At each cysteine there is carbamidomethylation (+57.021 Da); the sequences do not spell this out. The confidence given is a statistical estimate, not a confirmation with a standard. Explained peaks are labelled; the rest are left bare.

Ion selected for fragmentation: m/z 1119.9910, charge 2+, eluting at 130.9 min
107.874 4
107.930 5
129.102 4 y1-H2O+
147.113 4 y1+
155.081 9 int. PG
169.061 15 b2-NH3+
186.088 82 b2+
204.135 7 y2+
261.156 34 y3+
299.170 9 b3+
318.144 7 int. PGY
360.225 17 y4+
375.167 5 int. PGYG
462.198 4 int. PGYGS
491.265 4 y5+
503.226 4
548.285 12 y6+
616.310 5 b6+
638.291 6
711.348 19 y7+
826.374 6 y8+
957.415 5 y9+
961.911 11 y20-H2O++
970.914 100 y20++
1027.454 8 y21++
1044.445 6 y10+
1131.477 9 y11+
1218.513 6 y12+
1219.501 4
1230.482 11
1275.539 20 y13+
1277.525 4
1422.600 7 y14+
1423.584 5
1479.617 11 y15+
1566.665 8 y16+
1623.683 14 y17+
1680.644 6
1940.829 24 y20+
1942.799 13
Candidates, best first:
- GQIPGYGSGFGSSSMDYGMVGGK: 0.99
Elemental formula: C96H143N25O33S2
Theoretical neutral mass: 2237.9722 Da
Precursor mass error: -2.1 ppm
Matched intensity: 88%
Backbone bonds with an ion: 19 of 22
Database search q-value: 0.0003
Measured neutral mass: 2237.967 Da

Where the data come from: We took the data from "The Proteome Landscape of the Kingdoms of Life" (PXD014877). Recorded for this sample: organism: Gallus gallus; fraction: high-pH fraction 7. Enzyme: trypsin. Instrument and fragmentation method: Q Exactive, HCD.